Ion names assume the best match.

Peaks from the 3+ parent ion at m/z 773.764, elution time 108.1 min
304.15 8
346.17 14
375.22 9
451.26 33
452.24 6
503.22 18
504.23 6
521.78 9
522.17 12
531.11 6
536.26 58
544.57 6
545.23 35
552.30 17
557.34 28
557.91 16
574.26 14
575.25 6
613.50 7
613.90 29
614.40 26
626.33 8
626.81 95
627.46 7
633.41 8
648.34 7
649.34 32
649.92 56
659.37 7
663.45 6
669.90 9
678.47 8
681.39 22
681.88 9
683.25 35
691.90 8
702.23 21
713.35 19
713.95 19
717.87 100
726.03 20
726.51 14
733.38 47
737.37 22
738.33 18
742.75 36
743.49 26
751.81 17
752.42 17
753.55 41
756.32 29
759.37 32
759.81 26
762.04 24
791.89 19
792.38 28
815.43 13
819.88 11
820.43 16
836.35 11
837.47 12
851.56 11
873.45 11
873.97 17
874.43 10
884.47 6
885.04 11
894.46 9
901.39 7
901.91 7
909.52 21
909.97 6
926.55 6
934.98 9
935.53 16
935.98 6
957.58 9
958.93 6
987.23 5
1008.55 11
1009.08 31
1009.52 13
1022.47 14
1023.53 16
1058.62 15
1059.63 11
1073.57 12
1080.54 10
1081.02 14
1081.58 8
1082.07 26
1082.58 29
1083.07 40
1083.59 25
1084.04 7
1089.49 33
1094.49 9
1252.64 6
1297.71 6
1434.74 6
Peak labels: b12-H2O²⁺ at 733.38, b12²⁺ at 742.75, b11²⁺ at 649.34, b10²⁺ at 613.90, b9²⁺ or y5-NH3 at 557.34, y6 at 737.37, b13²⁺ at 791.89, y4 at 503.22, b14²⁺ at 873.97, b5-H2O at 726.51, y5 at 574.26, y8 at 1022.47, b6 at 815.43, b18²⁺ at 1073.57, y7 at 836.35, b17²⁺ at 1008.55, y3 at 375.22, y2 at 304.15, y4 isotope at 504.23, b11 at 1297.71, y5 isotope at 575.25, b7-NH3 at 926.55
First choice: (+304.21)-LGATPAQVALAWVYAQAER [strong]
Mods: a TMTpro tag on the N-terminus; Molecular formula: C100[13C]7H168N26[15N]2O29; Calculated mass: 2318.2708 Da; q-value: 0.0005; Protein's organism: Streptomyces formicae; Order taken from the database: L1-A6, Q7-L10

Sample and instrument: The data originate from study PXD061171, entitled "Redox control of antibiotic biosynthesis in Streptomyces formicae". The sample was sourced from Streptomyces formicae. The sample: material: whole-cell biomass; medium: SFM agar; time: 5 days growth. The protease used was trypsin. The peptide ions were fragmented by CID; the mass spectrometer was Orbitrap Eclipse. Fragment tolerance: 0.5 m/z.